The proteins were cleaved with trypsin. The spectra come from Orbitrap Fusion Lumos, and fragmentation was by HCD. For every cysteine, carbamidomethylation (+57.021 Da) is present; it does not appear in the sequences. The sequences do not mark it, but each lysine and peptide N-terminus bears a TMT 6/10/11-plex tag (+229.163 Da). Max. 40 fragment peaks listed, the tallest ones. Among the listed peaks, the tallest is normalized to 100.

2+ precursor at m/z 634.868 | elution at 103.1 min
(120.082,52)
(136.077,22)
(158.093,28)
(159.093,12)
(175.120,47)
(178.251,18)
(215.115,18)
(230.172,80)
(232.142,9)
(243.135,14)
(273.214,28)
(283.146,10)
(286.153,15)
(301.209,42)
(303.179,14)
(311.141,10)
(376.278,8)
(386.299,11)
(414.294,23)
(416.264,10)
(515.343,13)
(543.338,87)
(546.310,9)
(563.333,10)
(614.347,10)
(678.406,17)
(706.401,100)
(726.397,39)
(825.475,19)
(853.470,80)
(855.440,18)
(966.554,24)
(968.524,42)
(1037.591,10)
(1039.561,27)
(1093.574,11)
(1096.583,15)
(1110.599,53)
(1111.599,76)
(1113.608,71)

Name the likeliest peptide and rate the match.
ALEYFLAGR
How sure: 0.99

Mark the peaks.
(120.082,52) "imm. F"
(136.077,22) "imm. Y"
(158.093,28) "y1-NH3"
(159.093,12) "n/a"
(175.120,47) "y1"
(178.251,18) "n/a"
(215.115,18) "y2-NH3"
(230.172,80) "whole tag"
(232.142,9) "y2"
(243.135,14) "int. LE"
(273.214,28) "a1"
(283.146,10) "int. YF-CO"
(286.153,15) "y3-NH3"
(301.209,42) "b1"
(303.179,14) "y3"
(311.141,10) "int. YF"
(376.278,8) "n/a"
(386.299,11) "a2"
(414.294,23) "b2"
(416.264,10) "y4"
(515.343,13) "a3"
(543.338,87) "b3"
(546.310,9) "y5-NH3"
(563.333,10) "y5"
(614.347,10) "n/a"
(678.406,17) "a4"
(706.401,100) "b4"
(726.397,39) "y6"
(825.475,19) "a5"
(853.470,80) "b5"
(855.440,18) "y7"
(966.554,24) "b6"
(968.524,42) "y8"
(1037.591,10) "b7"
(1039.561,27) "n/a"
(1093.574,11) "n/a"
(1096.583,15) "n/a"
(1110.599,53) "n/a"
(1111.599,76) "n/a"
(1113.608,71) "n/a"

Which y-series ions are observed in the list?
y1, y2, y3, y4, y5, y6, y7 and y8.

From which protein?
DEAD/DEAH box helicase domain protein (Dhaf_0631, B8FV51), residues 105 to 113.

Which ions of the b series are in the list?
b1, b2, b3, b4, b5, b6 and b7.